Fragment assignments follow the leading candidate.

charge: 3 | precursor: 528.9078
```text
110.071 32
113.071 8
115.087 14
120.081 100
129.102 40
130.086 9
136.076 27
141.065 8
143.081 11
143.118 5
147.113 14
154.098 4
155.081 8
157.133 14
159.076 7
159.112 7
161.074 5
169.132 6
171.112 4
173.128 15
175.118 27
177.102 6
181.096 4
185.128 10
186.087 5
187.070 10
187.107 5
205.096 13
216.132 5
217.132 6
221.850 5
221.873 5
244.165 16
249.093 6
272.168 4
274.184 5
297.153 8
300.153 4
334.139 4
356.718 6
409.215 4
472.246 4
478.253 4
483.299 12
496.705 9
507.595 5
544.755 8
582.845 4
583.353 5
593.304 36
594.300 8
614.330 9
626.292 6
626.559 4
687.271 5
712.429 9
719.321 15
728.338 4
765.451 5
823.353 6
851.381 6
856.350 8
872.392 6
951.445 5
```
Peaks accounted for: y1 = 175.118 | y3 = 409.215 | y5 = 593.304 | y5(2+) = 297.153 | y7 = 823.353 | y8 = 951.445 | y9(2+) = 544.755 | y10(2+) = 626.292 | y12(2+) = 719.321 | b2 = 205.096 | b3 = 334.139 | b8(2+) = 496.705 | a2 = 177.102 | internal GE-28 = 159.076 | internal GE = 187.070 | imm. H = 110.071 | imm. F = 120.081 | imm. Y = 136.076
Candidate: FGEYHKDDPSSFR
Certainty: high
Alternative assignments: nothing close
Mass error: +0.7 ppm
Intensity explained: 48%
Backbone bonds with an ion: 9 of 12
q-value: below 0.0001
Protein match: Protein transport protein Sec23A (SEC23A, Q15436)
Order not fixed by the main ion series: P9-S10, S11-F12

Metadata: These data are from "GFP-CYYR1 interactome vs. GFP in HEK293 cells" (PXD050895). The sample was sourced from Homo sapiens. Digestion was done with trypsin. Fragmentation: HCD; instrument: Q Exactive HF-X.